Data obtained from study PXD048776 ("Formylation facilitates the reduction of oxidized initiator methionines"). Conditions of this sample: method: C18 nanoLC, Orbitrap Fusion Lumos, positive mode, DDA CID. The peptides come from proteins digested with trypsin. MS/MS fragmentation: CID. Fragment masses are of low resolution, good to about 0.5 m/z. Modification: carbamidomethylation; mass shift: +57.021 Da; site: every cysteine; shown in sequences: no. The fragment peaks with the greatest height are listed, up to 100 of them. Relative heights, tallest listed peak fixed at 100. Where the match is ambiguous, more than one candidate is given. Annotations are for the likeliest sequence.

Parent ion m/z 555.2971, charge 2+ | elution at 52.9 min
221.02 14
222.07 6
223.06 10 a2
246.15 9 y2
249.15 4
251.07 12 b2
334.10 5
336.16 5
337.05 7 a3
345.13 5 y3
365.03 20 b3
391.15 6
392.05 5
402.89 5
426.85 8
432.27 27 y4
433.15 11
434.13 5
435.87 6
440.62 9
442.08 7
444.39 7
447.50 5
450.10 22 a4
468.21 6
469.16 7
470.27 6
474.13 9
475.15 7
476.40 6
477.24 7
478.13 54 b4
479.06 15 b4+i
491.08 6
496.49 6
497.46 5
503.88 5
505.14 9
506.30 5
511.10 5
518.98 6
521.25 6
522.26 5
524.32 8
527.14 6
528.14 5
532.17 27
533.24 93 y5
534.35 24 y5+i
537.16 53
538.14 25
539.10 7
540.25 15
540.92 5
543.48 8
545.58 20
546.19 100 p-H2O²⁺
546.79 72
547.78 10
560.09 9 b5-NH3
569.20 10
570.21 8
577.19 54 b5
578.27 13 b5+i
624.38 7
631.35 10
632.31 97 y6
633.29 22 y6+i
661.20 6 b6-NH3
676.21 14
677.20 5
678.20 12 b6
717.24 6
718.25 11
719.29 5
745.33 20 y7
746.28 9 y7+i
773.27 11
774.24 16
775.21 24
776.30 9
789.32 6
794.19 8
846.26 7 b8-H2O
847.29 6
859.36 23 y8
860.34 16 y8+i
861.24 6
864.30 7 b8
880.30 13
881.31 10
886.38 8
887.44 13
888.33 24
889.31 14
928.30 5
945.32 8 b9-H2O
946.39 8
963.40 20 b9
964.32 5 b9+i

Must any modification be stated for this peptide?
Reportable modification: yes; dioxidation on M1.

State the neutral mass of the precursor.
1108.580 Da, the result of (m/z minus 1.00728) times 2.

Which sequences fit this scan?
  M(+31.99)SNLVTSVVK [90%]

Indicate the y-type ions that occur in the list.
y2, y3, y4, y5, y6, y7 and y8.

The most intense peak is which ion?
m/z 546.19 is p-H2O²⁺: the whole peptide after loss of water.

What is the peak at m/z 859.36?
The ion y8 accounts for m/z 859.36: the last 8 residues (NLVTSVVK), charge 1+.